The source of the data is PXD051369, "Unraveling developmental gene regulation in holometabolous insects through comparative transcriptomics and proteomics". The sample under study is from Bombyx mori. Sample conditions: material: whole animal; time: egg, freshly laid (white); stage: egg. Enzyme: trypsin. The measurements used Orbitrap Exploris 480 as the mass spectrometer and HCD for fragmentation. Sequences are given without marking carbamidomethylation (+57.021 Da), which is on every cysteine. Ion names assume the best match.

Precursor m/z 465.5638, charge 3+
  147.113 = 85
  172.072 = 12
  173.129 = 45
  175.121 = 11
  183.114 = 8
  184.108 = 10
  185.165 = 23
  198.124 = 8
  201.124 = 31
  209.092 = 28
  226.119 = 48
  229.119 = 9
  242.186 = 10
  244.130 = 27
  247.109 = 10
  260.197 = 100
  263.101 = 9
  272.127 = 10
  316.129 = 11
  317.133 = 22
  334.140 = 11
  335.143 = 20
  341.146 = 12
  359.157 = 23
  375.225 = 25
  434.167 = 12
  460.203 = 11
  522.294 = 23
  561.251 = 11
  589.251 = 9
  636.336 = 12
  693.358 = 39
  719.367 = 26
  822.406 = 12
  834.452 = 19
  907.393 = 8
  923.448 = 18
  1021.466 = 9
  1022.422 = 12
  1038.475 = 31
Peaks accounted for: [(147.113, "y1"), (260.197, "y2"), (375.225, "y3"), (522.294, "y4"), (636.336, "y5"), (693.358, "y6"), (822.406, "y7"), (923.448, "y8"), (1038.475, "y9"), (229.119, "b2"), (242.186, "y2-H2O"), (201.124, "a2"), (172.072, "internal GN"), (244.130, "internal DK"), (359.157, "internal DKD"), (434.167, "internal GNFD"), (460.203, "internal DKDT")]
Assignment: IDKDTEGNFDLK (0.99)
Modified residues: none; Error: -2.1 ppm; Intensity explained: 56%; Bonds covered: 10 of 11; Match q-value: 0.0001; Order taken from the database: I1-D2